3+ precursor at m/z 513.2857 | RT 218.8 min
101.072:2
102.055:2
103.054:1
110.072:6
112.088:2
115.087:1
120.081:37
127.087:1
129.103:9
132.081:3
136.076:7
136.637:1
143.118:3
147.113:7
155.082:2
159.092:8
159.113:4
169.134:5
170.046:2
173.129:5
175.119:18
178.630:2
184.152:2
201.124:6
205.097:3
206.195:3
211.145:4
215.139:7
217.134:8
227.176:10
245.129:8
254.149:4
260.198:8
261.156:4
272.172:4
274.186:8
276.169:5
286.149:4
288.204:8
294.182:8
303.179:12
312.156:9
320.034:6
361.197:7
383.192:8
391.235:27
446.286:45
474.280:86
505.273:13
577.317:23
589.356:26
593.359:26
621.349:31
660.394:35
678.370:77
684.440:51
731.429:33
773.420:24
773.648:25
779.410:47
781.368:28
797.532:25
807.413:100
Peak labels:
imm. E	102.055
imm. R-NH3	112.088
imm. F	120.081
y1-H2O	129.103
y1	147.113
y3-NH3 2+	178.630
int. FG	205.097
int. TL	215.139
int. LL	227.176
y2	260.198
b3	361.197
a4	446.286
b4	474.280
y5	589.356
a5	593.359
b5	621.349
y6	660.394
b6	678.370
y7	731.429
b7	807.413
Possible identities:
1. RFGLFGEAADTLLK: 99%
Modifications: none; Formula: C71H112N18O20; Precursor mass error: +3.4 ppm; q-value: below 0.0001; Residues the ladder does not order: R1-G3, D10-L12

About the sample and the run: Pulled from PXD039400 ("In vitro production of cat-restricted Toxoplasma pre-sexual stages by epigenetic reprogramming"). The study's record names Homo sapiens and Toxoplasma gondii RH. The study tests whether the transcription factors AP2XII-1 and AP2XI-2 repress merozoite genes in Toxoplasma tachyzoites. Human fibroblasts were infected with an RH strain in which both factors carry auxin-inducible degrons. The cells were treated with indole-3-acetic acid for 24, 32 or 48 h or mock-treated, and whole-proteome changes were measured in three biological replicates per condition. Sample conditions: strain: RH AP2XII-1 mAID / AP2XI-2 mAID; material: infected human foreskin fibroblast cells; genotype: AP2XII-1 and AP2XI-2 conditional double knockdown (auxin-inducible degron); treatment: indole-3-acetic acid (AP2 depletion); time: 48 h; medium: DMEM with 10% fetal bovine serum. The sample was digested using trypsin. The instrument in this experiment was Q Exactive HF.